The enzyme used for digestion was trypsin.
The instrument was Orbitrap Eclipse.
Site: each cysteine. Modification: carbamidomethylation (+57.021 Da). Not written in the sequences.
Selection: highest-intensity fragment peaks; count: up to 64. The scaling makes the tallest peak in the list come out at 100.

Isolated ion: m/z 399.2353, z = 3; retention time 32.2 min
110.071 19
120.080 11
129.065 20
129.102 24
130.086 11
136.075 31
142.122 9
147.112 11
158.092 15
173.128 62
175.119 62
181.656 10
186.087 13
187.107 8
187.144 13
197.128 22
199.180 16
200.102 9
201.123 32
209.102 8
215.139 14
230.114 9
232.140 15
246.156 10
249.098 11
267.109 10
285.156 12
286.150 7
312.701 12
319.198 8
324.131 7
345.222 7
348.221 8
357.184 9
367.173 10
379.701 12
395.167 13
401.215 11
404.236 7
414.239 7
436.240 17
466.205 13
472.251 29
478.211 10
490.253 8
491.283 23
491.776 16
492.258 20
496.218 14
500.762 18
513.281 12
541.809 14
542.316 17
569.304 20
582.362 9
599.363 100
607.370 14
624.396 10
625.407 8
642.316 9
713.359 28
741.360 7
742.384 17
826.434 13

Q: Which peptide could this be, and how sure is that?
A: LTSAQAPPVRR
Match confidence: 0.99

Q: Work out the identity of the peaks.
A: 175.119 -> y1, 491.283 -> y9²⁺, 197.128 -> b2-H2O, 158.092 -> y1-NH3, 215.139 -> b2, 607.370 -> y5-NH3, 541.809 -> y10²⁺, 187.144 -> a2, 312.701 -> y5²⁺, 624.396 -> y5, 348.221 -> y6²⁺

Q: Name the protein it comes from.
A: ESX-5 secretion system protein EccC5 (eccC5, P9WNA5), residues 1115 to 1125.

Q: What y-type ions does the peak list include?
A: y1, y5, y6, y9 and y10.

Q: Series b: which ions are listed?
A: b2.

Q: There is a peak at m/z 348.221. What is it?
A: The peak at m/z 348.221 is y6²⁺: the last 6 residues (APPVRR), charge 2+.